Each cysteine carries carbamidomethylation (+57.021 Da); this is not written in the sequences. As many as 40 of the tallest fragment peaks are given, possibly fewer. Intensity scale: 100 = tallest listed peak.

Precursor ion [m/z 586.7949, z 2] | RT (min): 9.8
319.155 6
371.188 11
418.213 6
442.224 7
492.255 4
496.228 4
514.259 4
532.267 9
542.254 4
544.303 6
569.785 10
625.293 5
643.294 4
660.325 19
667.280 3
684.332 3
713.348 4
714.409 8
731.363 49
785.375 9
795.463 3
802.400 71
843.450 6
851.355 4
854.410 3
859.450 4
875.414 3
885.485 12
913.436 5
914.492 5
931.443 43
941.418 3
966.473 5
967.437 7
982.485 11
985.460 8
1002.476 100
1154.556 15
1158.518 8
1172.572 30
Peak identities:
319.155 y(3)
532.267 y(5)
660.325 y(6)
731.363 y(7)
802.400 y(8)
931.443 y(9)
1002.476 y(10)
371.188 b(4)
442.224 b(5)
514.259 y(5)-H2O
643.294 y(6)-NH3
713.348 y(7)-H2O
785.375 y(8)-NH3
913.436 y(9)-H2O
985.460 y(10)-NH3
1172.572 precursor
Assignment: AVAEAAQNVDGK, almost certain, 99%
Mods: none | Theoretical neutral mass: 1171.5833 Da | Explained intensity: 73% | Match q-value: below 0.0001 | From protein: T-complex protein 1 subunit beta (PDIGIT_LOCUS14949, A0A9W4XRN8) | Residues: 417-428 | Organism: Periconia digitata

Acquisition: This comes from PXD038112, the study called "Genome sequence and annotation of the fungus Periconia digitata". Taxonomy: Periconia digitata. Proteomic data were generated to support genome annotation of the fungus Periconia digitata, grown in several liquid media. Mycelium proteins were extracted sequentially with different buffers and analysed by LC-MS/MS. Conditions of this sample: strain: Y3 (CNCM I-4278); material: mycelium. Peptides were generated by digestion with trypsin. Measurements were performed with timsTOF Pro as the instrument.